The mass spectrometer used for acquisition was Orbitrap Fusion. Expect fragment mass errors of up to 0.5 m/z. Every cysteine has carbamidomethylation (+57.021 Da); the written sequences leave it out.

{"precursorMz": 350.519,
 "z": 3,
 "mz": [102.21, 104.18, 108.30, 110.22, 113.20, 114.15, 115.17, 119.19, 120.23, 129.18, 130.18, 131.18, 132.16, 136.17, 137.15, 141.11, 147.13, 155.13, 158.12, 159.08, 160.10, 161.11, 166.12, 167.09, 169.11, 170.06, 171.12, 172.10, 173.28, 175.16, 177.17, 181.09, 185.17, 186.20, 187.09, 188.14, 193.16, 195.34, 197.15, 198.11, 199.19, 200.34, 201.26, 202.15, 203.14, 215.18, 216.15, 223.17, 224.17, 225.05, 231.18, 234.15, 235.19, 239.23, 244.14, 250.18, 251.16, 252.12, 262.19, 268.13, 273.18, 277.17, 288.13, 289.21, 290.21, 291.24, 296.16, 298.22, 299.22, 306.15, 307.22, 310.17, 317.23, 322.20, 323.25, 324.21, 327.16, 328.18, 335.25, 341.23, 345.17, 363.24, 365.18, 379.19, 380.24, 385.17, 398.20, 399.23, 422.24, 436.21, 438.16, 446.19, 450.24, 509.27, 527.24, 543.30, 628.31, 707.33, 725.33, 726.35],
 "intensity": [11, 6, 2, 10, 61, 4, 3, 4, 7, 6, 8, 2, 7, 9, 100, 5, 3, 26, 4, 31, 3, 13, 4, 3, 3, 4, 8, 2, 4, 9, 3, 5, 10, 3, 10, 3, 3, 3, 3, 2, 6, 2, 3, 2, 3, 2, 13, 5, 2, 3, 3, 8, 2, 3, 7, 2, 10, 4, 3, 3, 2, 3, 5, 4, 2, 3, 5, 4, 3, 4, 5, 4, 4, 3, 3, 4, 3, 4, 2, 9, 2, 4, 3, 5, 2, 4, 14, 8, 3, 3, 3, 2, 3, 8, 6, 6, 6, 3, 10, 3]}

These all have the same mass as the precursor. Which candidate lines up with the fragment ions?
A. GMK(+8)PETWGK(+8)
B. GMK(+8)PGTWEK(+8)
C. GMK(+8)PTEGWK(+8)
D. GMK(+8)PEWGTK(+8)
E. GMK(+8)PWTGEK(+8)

Option C.

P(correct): 0.99
Fragment annotation: y1 (155.13), y2 (341.23), y3 (398.20), y4 (527.24), y5 (628.31), y6 (725.33), y1-18 (137.15), y4-18 (509.27), a2 (161.11), Imm-W (159.08), y6 isotope (726.35)